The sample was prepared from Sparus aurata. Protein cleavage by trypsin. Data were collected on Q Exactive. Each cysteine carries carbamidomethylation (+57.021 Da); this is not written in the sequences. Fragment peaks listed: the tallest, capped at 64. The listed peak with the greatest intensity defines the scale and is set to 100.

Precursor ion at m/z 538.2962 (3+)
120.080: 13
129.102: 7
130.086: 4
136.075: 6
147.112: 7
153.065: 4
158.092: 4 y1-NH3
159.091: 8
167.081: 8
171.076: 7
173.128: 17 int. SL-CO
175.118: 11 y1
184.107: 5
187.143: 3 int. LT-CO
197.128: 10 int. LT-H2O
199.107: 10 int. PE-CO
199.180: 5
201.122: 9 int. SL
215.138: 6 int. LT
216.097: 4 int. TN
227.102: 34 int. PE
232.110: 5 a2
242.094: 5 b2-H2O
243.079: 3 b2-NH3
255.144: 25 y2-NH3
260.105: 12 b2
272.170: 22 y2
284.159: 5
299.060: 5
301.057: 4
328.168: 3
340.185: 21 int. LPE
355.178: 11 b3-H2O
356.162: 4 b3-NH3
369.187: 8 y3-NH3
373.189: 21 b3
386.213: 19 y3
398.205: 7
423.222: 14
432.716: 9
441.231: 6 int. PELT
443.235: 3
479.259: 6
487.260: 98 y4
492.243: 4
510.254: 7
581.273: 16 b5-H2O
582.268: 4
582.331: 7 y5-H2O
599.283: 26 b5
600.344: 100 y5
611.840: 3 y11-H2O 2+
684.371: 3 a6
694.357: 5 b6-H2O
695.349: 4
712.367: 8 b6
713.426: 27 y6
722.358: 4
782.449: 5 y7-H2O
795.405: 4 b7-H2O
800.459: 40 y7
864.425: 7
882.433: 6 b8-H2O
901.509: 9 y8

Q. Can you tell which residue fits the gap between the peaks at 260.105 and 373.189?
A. A gap of 113.084 fits leucine or isoleucine (L/I), residue mass 113.084.

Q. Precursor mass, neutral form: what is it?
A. 1611.867 Da [(m/z − 1.00728) × 3].

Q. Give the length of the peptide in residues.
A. The peptide has 14 residues.

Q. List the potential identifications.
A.
  QMLPELTSLLTNPR | 0.99

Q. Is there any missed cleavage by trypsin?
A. Missed cleavages: none.

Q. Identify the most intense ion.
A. m/z 600.344 is identified as y5, representing the last 5 residues (LTNPR), charge 1+.

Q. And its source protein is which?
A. Plakophilin 1 (PKP1, A0A671YI06), residues 616 to 629.

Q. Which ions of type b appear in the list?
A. b2, b3, b5 and b6.